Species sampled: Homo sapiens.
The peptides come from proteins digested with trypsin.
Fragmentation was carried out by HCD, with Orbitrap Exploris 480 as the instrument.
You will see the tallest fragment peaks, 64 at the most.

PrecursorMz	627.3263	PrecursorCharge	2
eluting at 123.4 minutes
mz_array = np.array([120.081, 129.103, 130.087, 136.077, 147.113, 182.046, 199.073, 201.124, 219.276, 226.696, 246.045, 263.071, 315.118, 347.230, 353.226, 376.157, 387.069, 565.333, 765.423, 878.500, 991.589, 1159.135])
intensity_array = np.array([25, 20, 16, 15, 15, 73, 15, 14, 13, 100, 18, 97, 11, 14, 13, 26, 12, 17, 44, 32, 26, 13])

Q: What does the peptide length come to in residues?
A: Residue count: 11.

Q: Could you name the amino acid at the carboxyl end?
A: That is lysine (K).

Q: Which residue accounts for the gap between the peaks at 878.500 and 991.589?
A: For a gap of 113.089, the match is leucine or isoleucine (L/I), with residue mass 113.084.

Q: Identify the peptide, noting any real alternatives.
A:
1. DM[Oxidation]LLAEAFSLK, firm

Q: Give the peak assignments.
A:
- immonium F, 120.081
- y1-H2O, 129.103
- y1-NH3, 130.087
- y1, 147.113
- b2-CH4SO, 199.073
- int. SL, 201.124
- b2, 263.071
- y3, 347.230
- b3, 376.157
- y5, 565.333
- y7, 765.423
- y8, 878.500
- y9, 991.589